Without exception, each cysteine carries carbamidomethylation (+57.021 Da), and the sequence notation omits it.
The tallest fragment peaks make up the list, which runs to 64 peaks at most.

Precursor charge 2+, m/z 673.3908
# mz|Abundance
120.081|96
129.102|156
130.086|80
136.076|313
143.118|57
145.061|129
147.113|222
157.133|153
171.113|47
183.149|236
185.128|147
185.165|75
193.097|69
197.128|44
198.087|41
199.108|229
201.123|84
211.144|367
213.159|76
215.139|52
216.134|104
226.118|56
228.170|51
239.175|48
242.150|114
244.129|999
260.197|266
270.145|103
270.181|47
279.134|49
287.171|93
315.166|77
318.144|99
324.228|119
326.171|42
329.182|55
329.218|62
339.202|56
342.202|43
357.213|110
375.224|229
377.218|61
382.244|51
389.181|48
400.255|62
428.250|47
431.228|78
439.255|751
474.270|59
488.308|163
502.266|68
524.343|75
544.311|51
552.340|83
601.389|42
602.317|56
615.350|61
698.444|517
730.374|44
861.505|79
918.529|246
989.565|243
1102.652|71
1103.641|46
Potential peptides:
  SGVLAGYPLIDIK, probability 99%
Modified residues: none; Elemental formula: C63H104N14O18; Calculated mass: 1344.7653 Da; Explained intensity: 79%; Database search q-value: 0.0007; From protein: Elongation factor G (fusA, Q31PV4); Protein positions: 551-563; Protein's organism: Synechococcus elongatus; Precursor neutral mass: 1344.767 Da; Termini: one end was not made by the enzyme; Residues whose order the peaks leave open: S1-G2
Peak annotations: 129.102: y1-H2O, 130.086: y1-NH3, 136.076: immonium Y, 145.061: b2, 147.113: y1, 157.133: int. LA-CO, 183.149: int. PL-CO, 185.128: int. LA, 185.165: int. VL-CO, 211.144: int. PL, 213.159: int. VL, 216.134: a3, 226.118: b3-H2O, 242.150: int. LAG, 244.129: b3, 260.197: y2, 270.181: int. GVL, 318.144: int. GYP, 324.228: int. PLI, 329.218: a4, 339.202: b4-H2O, 342.202: int. LID, 357.213: b4, 375.224: y3, 389.181: int. AGYP, 400.255: a5, 428.250: b5, 431.228: int. GYPL, 439.255: int. PLID, 488.308: y4, 552.340: int. PLIDI, 601.389: y5, 698.444: y6, 861.505: y7, 918.529: y8, 989.565: y9, 1102.652: y10

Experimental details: The sample derives from Synechococcus elongatus PCC 7942 = FACHB-805. The sample: strain: PCC 7942; material: isolated thylakoid membranes; genotype: wild type; medium: BG11; treatment: growth light (40 µmol photons m-2 s-1); time: 14 days. Enzyme used for proteolysis: trypsin. Measured on Q Exactive.